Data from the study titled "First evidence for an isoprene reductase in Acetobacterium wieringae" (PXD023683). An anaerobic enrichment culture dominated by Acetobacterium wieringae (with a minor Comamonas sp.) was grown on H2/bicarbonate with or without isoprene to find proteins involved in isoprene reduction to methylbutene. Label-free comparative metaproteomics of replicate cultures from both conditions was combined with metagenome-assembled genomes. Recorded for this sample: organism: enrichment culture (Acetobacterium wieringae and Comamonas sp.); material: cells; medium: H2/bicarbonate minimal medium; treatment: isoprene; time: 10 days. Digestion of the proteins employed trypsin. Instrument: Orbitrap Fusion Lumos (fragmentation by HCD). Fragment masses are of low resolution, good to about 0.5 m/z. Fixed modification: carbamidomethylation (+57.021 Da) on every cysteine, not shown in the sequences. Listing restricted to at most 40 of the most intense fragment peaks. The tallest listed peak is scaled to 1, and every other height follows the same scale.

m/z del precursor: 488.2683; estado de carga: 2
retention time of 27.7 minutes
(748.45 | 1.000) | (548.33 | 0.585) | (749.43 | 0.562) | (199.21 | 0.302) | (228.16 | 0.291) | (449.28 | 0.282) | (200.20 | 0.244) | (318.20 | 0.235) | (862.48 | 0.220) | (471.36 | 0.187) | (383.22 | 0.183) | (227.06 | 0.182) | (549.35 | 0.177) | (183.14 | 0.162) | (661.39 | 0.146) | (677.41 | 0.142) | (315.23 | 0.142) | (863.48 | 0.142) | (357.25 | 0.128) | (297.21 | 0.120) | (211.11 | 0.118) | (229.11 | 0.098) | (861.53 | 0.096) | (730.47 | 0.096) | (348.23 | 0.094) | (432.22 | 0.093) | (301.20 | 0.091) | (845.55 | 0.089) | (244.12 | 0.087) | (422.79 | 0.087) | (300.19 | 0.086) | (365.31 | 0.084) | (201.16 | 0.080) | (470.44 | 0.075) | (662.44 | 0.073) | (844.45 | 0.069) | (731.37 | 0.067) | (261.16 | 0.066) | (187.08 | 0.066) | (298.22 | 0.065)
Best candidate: LNSIVMNGK (very strong, 99%)
Chemical formula: C41H74N12O13S | Calculated monoisotopic mass: 974.5219 Da | Precursor error: +0.1 ppm | Share of listed intensity explained: 65% | Bond coverage: 6 of 8 | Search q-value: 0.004
Marked peaks: 187.08 [y2-NH3] | 211.11 [b2-NH3] | 228.16 [b2] | 297.21 [b3-H2O] | 300.19 [y3-H2O] | 301.20 [y3-NH3] | 315.23 [b3] | 318.20 [y3] | 432.22 [y4-NH3 or y8^2] | 449.28 [y4] | 548.33 [y5] | 549.35 [y5 isotope] | 661.39 [y6] | 662.44 [y6 isotope] | 730.47 [y7-H2O] | 748.45 [y7] | 749.43 [y7 isotope] | 844.45 [y8-H2O] | 862.48 [y8] | 863.48 [y8 isotope]